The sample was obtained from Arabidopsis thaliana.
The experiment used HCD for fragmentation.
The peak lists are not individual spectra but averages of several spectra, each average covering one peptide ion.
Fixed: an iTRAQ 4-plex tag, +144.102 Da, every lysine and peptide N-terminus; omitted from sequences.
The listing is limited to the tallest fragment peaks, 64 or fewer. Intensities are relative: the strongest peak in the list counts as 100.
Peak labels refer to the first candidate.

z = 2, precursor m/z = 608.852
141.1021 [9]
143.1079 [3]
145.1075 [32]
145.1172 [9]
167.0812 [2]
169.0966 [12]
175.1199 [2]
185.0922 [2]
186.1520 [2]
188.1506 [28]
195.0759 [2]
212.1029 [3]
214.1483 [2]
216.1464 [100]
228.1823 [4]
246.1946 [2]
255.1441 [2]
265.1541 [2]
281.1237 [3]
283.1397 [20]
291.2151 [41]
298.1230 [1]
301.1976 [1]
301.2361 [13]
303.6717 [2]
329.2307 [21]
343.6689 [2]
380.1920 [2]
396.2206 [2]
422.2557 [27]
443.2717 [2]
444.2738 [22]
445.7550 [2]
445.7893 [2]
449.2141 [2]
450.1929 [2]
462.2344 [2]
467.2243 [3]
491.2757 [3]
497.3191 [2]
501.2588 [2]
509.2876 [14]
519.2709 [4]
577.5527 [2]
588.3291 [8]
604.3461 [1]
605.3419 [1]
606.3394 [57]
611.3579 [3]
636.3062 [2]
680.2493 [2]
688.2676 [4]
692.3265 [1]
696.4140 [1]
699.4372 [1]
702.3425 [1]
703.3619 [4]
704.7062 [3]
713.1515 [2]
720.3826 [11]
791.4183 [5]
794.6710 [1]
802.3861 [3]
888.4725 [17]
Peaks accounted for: y1 at 291.2151, y2 at 422.2557, y3 at 509.2876, y4 at 606.3394, y4^2+ at 303.6717, y5 at 720.3826, y6 at 791.4183, y7 at 888.4725, b1 at 216.1464, b2 at 329.2307, b4 at 497.3191, b5 at 611.3579, y3-H2O at 491.2757, y4-H2O at 588.3291, y5-NH3 at 703.3619, a1 at 188.1506, a2 at 301.2361, int. PA-CO at 141.1021, int. PS-H2O at 167.0812, int. PA at 169.0966, int. PS at 185.0922, int. NP at 212.1029, int. PAN at 283.1397, int. PANP at 380.1920, int. IPAN at 396.2206, int. PANPS at 467.2243, tag ion at 145.1075
Top candidate: AIPANPSMK [confident]
Elemental formula: C48[13C]6H93N13[15N]2O14S | Backbone bonds with an ion: 8 of 8 | Protein match: Peptidyl-prolyl cis-trans isomerase CYP37, chloroplastic (CYP37, P82869) | Organism: Arabidopsis thaliana | Order not fixed by the main ion series: none